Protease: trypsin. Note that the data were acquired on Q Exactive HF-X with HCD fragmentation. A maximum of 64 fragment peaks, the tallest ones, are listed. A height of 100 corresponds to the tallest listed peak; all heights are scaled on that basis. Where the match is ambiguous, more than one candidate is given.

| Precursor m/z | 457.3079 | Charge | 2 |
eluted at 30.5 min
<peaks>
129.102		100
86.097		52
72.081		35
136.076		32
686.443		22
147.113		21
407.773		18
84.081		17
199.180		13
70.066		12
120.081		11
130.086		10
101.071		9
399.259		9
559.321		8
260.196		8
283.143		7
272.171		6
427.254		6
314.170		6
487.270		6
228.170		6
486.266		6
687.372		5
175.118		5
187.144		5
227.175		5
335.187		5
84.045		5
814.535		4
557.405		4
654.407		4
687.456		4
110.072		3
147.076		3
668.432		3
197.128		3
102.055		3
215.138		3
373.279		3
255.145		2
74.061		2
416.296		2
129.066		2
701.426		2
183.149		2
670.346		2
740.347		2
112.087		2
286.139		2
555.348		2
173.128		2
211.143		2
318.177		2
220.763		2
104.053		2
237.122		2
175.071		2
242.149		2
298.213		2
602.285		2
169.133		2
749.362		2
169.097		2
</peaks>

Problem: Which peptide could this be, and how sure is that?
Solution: VKEALLIK
Chance of being right: 0.99

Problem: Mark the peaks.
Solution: immonium V (72.081) | immonium E-18 (84.045) | immonium K-17 (84.081) | immonium L/I (86.097) | immonium E (102.055) | y_1-18 (129.102) | y_1-17 (130.086) | y_1 (147.113) | b_2-17 (211.143) | b_2 (228.170) | y_2 (260.196) | ALL internal (298.213) | EAL internal (314.170) | y_3 (373.279) | y_7-17^2 (399.259) | y_7^2 (407.773) | EALL internal (427.254) | y_5 (557.405) | y_6-18 (668.432) | y_6 (686.443) | y_7 (814.535)

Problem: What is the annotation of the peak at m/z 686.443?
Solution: The peak at m/z 686.443 comes from y_6, that is, the last 6 residues (EALLIK), charge 1+.